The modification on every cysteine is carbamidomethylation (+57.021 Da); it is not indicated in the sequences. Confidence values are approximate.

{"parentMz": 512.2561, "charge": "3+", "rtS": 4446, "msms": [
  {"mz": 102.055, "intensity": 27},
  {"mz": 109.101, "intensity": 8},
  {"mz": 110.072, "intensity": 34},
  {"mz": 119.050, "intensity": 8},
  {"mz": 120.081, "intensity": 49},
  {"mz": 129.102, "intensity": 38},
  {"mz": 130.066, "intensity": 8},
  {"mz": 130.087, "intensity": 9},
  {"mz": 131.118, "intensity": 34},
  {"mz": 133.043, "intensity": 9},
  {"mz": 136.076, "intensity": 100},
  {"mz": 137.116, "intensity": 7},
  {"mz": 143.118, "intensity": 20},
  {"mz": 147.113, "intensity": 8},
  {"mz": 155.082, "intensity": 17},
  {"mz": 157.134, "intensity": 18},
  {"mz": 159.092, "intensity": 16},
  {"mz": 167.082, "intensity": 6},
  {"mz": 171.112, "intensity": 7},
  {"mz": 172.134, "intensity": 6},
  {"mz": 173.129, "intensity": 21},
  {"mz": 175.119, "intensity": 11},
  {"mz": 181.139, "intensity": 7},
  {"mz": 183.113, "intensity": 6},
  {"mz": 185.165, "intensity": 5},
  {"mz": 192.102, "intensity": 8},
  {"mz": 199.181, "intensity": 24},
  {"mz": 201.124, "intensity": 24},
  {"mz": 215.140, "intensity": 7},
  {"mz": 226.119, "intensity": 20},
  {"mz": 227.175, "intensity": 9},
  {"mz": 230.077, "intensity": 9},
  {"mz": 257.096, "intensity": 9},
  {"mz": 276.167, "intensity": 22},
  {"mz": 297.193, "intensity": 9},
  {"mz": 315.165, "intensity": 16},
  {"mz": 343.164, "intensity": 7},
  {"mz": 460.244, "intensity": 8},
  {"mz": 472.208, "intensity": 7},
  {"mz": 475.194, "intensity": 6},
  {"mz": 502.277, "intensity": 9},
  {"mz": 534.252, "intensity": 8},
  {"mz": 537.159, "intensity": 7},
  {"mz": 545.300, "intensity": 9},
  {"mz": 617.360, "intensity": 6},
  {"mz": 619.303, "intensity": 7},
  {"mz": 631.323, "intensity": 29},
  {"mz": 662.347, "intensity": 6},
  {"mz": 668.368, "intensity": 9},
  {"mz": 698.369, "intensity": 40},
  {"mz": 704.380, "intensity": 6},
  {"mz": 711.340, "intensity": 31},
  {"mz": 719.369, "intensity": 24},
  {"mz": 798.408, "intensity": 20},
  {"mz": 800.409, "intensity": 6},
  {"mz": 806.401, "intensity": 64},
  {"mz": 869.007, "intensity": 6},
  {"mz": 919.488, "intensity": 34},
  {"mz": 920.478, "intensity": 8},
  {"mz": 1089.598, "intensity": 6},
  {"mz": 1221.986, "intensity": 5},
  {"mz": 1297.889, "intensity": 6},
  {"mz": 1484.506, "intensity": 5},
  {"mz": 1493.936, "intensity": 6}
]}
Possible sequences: {"LCGDGLLSGKEETR": "99%"}
Modified residues: only the fixed ones
Theoretical neutral mass: 1533.7457 Da
Precursor error: +0.5 ppm
Source protein: RNA-binding protein PNO1 (PNO1, Q9NRX1)
Organism: Homo sapiens
Precursor neutral mass: 1533.746 Da
Assignments:
m/z 175.119: y1 +R
m/z 276.167: y2 +T
m/z 534.252: y4 +EE
m/z 662.347: y5 +K
m/z 719.369: y6 +G
m/z 806.401: y7 +S
m/z 919.488: y8 +L
m/z 460.244: y8²⁺
m/z 1089.598: y10 +GL
m/z 545.300: y10²⁺
m/z 631.323: y12²⁺ +GD
m/z 711.340: y13²⁺ +C
m/z 230.077: int(GDG)
m/z 315.165: int(GKE)
m/z 343.164: int(GDGL)
m/z 102.055: immonium E
m/z 133.043: immonium C(cam)

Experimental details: The analysed material came from Homo sapiens. Sample details: material: cultured cells; method: SILAC triplex (light, medium, heavy), Q Exactive HCD DDA; mixed cell types: embryonic stem cells, embryonic stem cell-derived MSC, bone marrow-derived MSC; extract: nuclear protein fraction; fraction: 2. The technique used to fragment the peptides was HCD.